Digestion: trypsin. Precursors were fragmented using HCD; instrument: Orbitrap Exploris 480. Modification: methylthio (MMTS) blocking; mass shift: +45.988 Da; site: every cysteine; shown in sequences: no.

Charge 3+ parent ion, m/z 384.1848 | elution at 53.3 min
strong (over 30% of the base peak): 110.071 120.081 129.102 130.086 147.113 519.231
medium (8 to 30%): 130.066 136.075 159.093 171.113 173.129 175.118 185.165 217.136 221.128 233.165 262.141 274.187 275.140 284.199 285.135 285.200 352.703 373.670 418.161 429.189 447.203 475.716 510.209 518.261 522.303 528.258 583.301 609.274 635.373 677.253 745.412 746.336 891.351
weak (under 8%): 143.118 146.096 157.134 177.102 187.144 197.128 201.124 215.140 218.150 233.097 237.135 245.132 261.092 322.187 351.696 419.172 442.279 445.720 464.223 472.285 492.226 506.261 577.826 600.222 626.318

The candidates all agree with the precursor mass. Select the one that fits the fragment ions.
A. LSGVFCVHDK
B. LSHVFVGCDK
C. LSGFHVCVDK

Best fit: C
Per candidate, the matched b and y ions number 6 for A, 5 for B and 10 for C.

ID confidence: 99%
Fragment matches:
  110.071 imm. H
  120.081 imm. F
  129.102 y1-H2O
  130.086 y1-NH3
  147.113 y1
  173.129 a2
  201.124 b2
  237.135 int(HV)
  262.141 y2
  285.135 int(FH)
  373.670 y6++
  429.189 int(SGFH)
  447.203 y7++
  475.716 y8++
  510.209 y4
  519.231 y9++
  609.274 y5
  746.336 y6